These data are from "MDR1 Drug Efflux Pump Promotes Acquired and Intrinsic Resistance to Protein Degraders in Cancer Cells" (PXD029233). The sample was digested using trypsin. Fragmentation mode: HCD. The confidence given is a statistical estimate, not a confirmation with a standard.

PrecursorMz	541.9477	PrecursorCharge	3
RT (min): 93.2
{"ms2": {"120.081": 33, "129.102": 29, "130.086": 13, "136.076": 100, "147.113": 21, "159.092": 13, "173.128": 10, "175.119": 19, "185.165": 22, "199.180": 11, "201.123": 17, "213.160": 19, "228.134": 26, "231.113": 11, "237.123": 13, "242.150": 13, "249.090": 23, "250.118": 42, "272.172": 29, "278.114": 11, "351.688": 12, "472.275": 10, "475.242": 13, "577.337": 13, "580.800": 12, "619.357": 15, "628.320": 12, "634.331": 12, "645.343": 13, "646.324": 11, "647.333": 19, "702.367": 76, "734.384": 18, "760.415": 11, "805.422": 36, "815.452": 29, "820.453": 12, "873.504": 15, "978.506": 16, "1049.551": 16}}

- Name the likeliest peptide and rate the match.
  M(+15.99)TVVQAYIGGIHYR - 0.99

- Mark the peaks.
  {"136.076": "immonium Y", "173.128": "int TV-28", "175.119": "y1", "201.123": "int TV", "228.134": "int VQ", "249.090": "b2", "351.688": "y6^2", "475.242": "y3", "580.800": "y10-17^2", "645.343": "y5", "646.324": "b6", "702.367": "y6", "815.452": "y7", "978.506": "y8", "1049.551": "y9"}

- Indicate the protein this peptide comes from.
  Plasma membrane calcium-transporting ATPase 4 (ATP2B4, P23634), residues 475 to 488.